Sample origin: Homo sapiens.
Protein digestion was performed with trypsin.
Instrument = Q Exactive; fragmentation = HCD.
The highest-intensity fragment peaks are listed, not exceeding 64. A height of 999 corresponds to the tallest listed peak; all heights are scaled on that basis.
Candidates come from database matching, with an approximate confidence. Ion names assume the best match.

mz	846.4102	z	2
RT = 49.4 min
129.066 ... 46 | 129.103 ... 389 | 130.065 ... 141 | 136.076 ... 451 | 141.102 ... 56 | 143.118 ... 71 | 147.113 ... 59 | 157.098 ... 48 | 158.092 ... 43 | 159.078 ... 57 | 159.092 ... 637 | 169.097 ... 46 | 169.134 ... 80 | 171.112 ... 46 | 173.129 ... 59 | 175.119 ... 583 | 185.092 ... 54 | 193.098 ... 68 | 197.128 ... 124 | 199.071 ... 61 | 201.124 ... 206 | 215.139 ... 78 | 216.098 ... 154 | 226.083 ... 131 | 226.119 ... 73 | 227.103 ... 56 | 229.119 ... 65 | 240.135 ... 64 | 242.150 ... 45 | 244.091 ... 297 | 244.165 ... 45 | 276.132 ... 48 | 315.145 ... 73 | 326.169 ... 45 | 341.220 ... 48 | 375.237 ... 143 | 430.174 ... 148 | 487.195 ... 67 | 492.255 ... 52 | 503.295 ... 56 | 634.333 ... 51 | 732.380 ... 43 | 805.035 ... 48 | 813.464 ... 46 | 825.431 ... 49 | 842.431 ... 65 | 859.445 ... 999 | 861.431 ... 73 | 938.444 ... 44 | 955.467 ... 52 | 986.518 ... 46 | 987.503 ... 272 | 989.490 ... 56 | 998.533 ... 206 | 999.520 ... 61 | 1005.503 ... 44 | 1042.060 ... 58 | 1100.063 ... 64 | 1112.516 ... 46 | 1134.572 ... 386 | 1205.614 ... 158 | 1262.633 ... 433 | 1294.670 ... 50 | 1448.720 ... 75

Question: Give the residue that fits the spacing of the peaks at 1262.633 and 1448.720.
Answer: Spacing 186.087 -> tryptophan (W), residue mass 186.079.

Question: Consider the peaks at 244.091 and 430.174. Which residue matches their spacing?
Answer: The two peaks differ by 186.083; this matches tryptophan (W), residue mass 186.079.

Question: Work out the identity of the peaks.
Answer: 175.119 [y1 +R], 375.237 [y3 +SL], 503.295 [y4 +Q], 634.333 [y5 +M], 859.445 [y7 +PQ], 987.503 [y8 +Q], 1134.572 [y9 +F], 1205.614 [y10 +A], 1262.633 [y11 +G], 1448.720 [y12 +W], 244.091 [b2 +NE], 430.174 [b3 +W], 487.195 [b4 +G], 158.092 [y1-NH3], 842.431 [y7-NH3], 226.083 [b2-H2O], 216.098 [a2], 129.066 [int(GA)], 173.129 [int(SL-CO)], 201.124 [int(SL)], 226.119 [int(QP)], 276.132 [int(FQ)], 315.145 [int(WGA)], 159.092 [imm. W]

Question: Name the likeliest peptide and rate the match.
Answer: NEWGAFQPQMQSLR
Estimated probability: 99%
Not ruled out: none

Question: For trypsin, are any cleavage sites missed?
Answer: There are none.